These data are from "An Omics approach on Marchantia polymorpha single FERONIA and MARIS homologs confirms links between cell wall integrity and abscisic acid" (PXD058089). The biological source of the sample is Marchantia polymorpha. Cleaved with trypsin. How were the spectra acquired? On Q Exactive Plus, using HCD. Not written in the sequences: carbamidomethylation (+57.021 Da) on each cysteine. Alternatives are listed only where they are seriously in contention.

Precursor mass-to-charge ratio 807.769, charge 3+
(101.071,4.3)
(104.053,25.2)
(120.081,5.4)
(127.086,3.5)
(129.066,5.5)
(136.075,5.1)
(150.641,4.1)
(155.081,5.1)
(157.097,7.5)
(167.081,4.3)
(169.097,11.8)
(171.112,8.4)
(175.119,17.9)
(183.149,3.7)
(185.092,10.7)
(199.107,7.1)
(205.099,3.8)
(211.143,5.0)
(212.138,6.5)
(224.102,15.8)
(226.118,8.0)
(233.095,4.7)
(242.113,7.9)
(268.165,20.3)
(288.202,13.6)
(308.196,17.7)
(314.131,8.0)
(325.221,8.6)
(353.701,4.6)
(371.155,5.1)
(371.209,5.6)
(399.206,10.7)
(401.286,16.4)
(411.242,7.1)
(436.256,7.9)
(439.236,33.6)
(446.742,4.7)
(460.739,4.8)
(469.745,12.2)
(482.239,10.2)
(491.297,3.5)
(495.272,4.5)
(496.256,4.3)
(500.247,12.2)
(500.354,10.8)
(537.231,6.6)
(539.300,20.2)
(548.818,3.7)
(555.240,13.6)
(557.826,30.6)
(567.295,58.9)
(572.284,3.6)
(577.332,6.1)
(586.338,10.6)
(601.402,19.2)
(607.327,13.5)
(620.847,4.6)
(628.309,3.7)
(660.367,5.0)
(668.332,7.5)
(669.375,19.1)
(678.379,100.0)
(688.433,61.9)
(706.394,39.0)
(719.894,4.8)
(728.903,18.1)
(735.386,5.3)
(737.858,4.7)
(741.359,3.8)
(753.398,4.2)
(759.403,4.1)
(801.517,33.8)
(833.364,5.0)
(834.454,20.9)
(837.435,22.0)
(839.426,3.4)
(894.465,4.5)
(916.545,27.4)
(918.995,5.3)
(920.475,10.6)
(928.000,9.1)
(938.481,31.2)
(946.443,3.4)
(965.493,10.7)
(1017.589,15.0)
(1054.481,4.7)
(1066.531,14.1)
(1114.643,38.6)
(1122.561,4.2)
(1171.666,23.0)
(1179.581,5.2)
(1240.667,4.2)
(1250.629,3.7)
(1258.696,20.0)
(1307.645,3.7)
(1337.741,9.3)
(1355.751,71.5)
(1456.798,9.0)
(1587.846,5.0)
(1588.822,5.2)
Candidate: GAPPLMPAVMTPSGPTDLSTVLLR
ID confidence: 0.99
Intensity explained: 77% | Bond coverage: 20 of 23 | Observed mass: 2420.285 Da
Peak labels: y_1 (175.12), y_2 (288.20), y_3 (401.29), y_4 (500.35), y_5 (601.40), y_6 (688.43), y_7 (801.52), y_8 (916.55), y_9 (1017.59), y_10 (1114.64), y_10^2 (557.83), y_11 (1171.67), y_11^2 (586.34), y_12 (1258.70), y_13 (1355.75), y_13^2 (678.38), y_14 (1456.80), y_14^2 (728.90), y_15 (1587.85), y_18^2 (928.00), b_2 (129.07), b_3 (226.12), b_5 (436.26), b_6 (567.30), b_8 (735.39), b_9 (834.45), b_10 (965.49), b_11 (1066.53), b_13 (1250.63), b_14 (1307.65), y_10-H2O^2 (548.82), y_11-H2O^2 (577.33), y_12-H2O^2 (620.85), y_13-H2O (1337.74), y_13-H2O^2 (669.38), y_14-H2O^2 (719.89), y_18-H2O^2 (919.00), a_2 (101.07), a_6 (539.30), internal GP-CO (127.09), internal GP (155.08), internal PS-CO (157.10), internal PS-H2O (167.08), internal AP (169.10), internal AV (171.11), internal PL-CO (183.15), internal PS (185.09), internal TP (199.11), internal MT-CO (205.10), internal PL (211.14), internal PSG-H2O (224.10), internal MT (233.10), internal PSG (242.11), internal PAV (268.17), internal PPL (308.20), internal GPTD (371.16), internal MPAV (399.21), internal PPLM (439.24), internal PSGPTD (555.24), internal PPLMPA (607.33), imm(M) (104.05)